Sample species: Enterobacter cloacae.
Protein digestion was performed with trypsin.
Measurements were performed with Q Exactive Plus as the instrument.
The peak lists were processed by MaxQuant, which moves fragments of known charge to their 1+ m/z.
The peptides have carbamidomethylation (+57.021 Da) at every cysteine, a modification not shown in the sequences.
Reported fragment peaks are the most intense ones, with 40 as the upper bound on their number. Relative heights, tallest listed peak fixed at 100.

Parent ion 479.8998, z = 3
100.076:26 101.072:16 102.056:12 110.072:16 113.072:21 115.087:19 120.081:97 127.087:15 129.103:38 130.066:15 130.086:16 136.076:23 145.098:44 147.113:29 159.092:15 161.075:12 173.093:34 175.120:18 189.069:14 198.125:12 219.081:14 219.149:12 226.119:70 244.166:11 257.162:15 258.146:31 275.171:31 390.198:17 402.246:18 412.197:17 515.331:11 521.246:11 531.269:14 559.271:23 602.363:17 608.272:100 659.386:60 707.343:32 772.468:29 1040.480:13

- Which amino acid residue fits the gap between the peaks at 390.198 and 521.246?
  The match is methionine (M): gap 131.048, residue mass 131.040.

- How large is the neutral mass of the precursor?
  Neutral mass = 3 × (m/z − 1.00728) = 1436.678 Da.

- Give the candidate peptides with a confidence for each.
  ATPQWFVSMDQK 0.99

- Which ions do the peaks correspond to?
  101.072: imm Q, 120.081: imm F, 129.103: y1-H2O+, 130.086: y1-NH3+, 145.098: a2+, 147.113: y1+, 159.092: imm W, 173.093: b2+, 198.125: internal-PQ-CO, 219.081: internal-SM, 226.119: internal-PQ, 257.162: y2-H2O+, 258.146: y2-NH3+, 275.171: y2+, 390.198: y3+, 412.197: internal-PQW, 521.246: y4+, 559.271: internal-PQWF, 608.272: y5+, 707.343: y6+, 1040.480: y8+